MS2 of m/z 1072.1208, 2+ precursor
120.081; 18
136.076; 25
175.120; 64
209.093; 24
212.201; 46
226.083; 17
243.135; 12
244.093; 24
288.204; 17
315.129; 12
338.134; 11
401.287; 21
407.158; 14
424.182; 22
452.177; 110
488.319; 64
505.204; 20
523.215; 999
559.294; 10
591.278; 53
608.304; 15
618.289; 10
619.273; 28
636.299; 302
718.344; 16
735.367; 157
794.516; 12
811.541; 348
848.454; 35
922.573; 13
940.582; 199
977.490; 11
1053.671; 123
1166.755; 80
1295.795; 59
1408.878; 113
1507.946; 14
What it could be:
1. [Gln->pyro-Glu]-QPENALVLELLEPLLSIIR - confident, 99%
Chemical formula: C99H167N23O29 | Monoisotopic mass: 2142.2300 Da | Precursor mass error: -1.4 ppm | Matched intensity: 95% | Bond coverage: 15 of 18 | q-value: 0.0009 | Species: Homo sapiens | Order taken from the database: Q1-P2, P13-L15
Fragment ions:
175.120: y1
209.093: b2
226.083: int EN-H2O
243.135: int LE
244.093: int EN
288.204: y2
315.129: int ENA
338.134: b3
401.287: y3
424.182: a4
452.177: b4
488.319: y4
505.204: b5-H2O
523.215: b5
608.304: a6
618.289: b6-H2O
619.273: b6-NH3
636.299: b6
718.344: b7-NH3
735.367: b7
794.516: y7-NH3
811.541: y7
848.454: b8
922.573: y8-H2O
940.582: y8
977.490: b9
1053.671: y9
1166.755: y10
1295.795: y11
1408.878: y12
1507.946: y13

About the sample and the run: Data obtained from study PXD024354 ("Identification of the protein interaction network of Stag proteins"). Species of origin: Homo sapiens. The study maps chromatin-bound STAG1 (SA1) interaction partners in HCT116 cells with and without acute auxin-induced RAD21 (cohesin) degradation. SA1 immunoprecipitations from untreated, auxin-treated, control siRNA and SA1 siRNA cells, plus IgG mock pulldowns, were compared by label-free quantification in three biological replicates. Conditions of this sample: strain: HCT116 RAD21-mAID-mClover OsTIR1; material: chromatin-bound protein immunoprecipitate. The digest was prepared with trypsin. Instrument used: Q Exactive. Charge deconvolution was applied to those fragments whose charge was readable.